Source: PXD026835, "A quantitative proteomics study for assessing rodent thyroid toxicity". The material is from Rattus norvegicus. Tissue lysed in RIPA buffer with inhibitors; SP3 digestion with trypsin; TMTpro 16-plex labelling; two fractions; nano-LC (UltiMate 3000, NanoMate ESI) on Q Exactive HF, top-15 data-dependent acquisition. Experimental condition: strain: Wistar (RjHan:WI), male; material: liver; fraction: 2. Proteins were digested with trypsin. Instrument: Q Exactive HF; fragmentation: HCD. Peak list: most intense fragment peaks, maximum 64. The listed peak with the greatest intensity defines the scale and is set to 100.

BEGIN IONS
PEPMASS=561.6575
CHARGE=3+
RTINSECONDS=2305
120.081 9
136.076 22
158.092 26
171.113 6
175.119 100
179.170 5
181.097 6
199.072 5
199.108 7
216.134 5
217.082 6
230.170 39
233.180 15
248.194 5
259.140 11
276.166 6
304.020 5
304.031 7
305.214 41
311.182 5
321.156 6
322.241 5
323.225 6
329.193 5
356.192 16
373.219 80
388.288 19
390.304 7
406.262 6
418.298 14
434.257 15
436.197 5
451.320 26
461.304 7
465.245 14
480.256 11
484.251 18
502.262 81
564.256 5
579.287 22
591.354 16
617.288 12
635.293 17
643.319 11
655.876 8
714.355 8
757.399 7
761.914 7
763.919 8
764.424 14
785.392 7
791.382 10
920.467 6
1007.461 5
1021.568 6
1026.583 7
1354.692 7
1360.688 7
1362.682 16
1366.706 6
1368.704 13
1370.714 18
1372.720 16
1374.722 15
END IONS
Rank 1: (+304.21)-LK(+304.21)SEDEPTR, very strong, 99%
Modified residues: a TMTpro tag on the N-terminus and a TMTpro tag on K2 | Elemental formula: C60[13C]14H125N15[15N]4O24 | Calculated mass: 1681.9496 Da | Error: +0.6 ppm | Backbone bonds with an ion: 6 of 8 | Precursor neutral mass: 1681.951 Da
Fragment annotation: 158.092 = y1-NH3; 171.113 = int. PT-CO; 175.119 = y1; 181.097 = int. PT-H2O; 199.072 = int. SE-H2O; 199.108 = int. PT; 217.082 = int. SE; 259.140 = y2-NH3; 276.166 = y2; 305.214 = cleaved tag; 356.192 = y3-NH3; 373.219 = y3; 390.304 = a1; 418.298 = b1; 484.251 = y4-H2O; 502.262 = y4; 591.354 = b5(2+); 617.288 = y5; 655.876 = b6(2+)
Another precursor seems to contribute: (+304.21)-C(+57.02)NVSEGVAQC(+57.02)TR/3 at m/z 562.27, with 436.197 = y3; 564.256 = y4; 579.287 = b2; 635.293 = y5; 791.382 = y7; 1007.461 = y9